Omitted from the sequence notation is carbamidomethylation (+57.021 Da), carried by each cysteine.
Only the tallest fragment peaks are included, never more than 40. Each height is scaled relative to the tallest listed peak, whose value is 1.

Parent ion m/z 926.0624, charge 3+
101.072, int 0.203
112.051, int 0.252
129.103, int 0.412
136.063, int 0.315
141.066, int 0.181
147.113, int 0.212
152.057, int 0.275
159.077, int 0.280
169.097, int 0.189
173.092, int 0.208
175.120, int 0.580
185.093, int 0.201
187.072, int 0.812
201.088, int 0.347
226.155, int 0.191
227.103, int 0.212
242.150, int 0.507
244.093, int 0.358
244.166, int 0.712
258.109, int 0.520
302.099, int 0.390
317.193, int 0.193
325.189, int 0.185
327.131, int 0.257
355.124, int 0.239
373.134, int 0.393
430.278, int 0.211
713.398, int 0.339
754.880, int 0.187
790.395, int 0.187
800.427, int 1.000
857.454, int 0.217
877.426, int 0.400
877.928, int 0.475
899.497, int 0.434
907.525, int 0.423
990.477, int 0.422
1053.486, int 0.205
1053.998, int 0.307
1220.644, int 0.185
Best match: ADGEAEGS[Phospho]PESSASGSGPSHVSGPEIAAR
Confidence in the match: near certain
Competing matches: -
Modified residues: phosphorylation on S8
Monoisotopic mass: 2775.1621 Da
Precursor error: +1.2 ppm
Cleavages seen: 14 of 28
Protein match: U4/U6 snRNA-associated-splicing factor PRP24 (NCU09048, Q7S1V1)
Taxon: Neurospora crassa
Measured neutral mass: 2775.165 Da
Peak labels: 159.077 is a2+; 173.092 is EA-CO internal; 175.120 is y1+; 185.093 is PS internal; 187.072 is b2+; 201.088 is EA internal; 227.103 is PE internal; 244.093 is b3+; 258.109 is GEA internal; 302.099 is DGE internal; 317.193 is y3+; 355.124 is b4-H2O+; 373.134 is b4+; 430.278 is y4+; 713.398 is y7+; 754.880 is y16++; 790.395 is y17++; 800.427 is y8+; 877.426 is y19++; 877.928 is y19++ 13C; 899.497 is y9+; 990.477 is y21++; 1053.486 is y23-H3PO4++; 1220.644 is y12+

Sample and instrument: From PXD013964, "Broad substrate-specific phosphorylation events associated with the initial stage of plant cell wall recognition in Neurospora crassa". Species: Neurospora crassa. Sample details: strain: FGSC 2489; genotype: wild type; medium: Vogel's salts, pre-grown on 2% sucrose; treatment: D-glucose; dose: 2 mM; time: 2 minute; extract: IMAC phosphopeptide enrichment. Protein cleavage by trypsin. The experiment used Q Exactive as its mass spectrometer.